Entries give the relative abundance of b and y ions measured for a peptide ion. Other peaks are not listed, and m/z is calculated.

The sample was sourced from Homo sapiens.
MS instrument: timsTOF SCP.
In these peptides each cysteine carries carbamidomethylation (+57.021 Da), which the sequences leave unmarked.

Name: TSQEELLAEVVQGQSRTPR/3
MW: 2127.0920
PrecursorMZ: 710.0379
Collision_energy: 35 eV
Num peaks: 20
272.172 22 y2
317.146 33 b3
446.188 49 b4
465.249 49 y8^2
514.783 62 y9^2
564.318 58 y10^2
575.231 19 b5
628.839 100 y11^2
664.357 50 y12^2
688.315 5 b6
720.900 70 y13^2
744.411 25 y6
777.442 40 y14^2
801.399 22 b7
801.433 14 y7
841.963 36 y15^2
906.484 52 y16^2
929.491 20 y8
970.513 31 y17^2
1014.029 33 y18^2

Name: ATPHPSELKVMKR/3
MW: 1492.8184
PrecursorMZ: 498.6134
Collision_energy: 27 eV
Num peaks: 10
387.755 61 y6^2
434.254 43 y3
452.276 100 y7^2
533.323 40 y4
544.318 28 y9^2
661.374 66 y11^2
661.418 28 y5
774.502 55 y6
833.415 32 b8
990.576 6 y8

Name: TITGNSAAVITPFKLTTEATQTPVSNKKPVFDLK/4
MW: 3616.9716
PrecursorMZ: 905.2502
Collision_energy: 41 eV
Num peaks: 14
215.139 79 b2
260.197 92 y2
316.187 39 b3
375.224 28 y3
487.251 37 b5
574.283 22 b6
686.403 100 y12^2
701.390 66 b14^2
716.357 50 b8
718.413 40 y6
736.927 57 y13^2
858.980 67 b17^2
1109.110 25 y20^2
1124.097 21 b22^2

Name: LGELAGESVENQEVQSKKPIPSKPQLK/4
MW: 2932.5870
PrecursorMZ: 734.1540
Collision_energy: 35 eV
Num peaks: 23
260.197 27 y2
300.155 100 b3
388.255 20 y3
399.248 34 y7^2
413.239 21 b4
484.277 56 b5
485.308 20 y4
541.298 13 b6
568.364 18 y10^2
613.403 4 y5
670.341 36 b7
739.956 42 y13^2
757.373 14 b8
789.490 49 y14^2
797.488 24 y7
854.012 23 y15^2
856.441 15 b9
910.572 13 y8
975.063 23 y17^2
1007.625 17 y9
1012.518 30 b19^2
1039.584 37 y18^2
1089.118 29 y19^2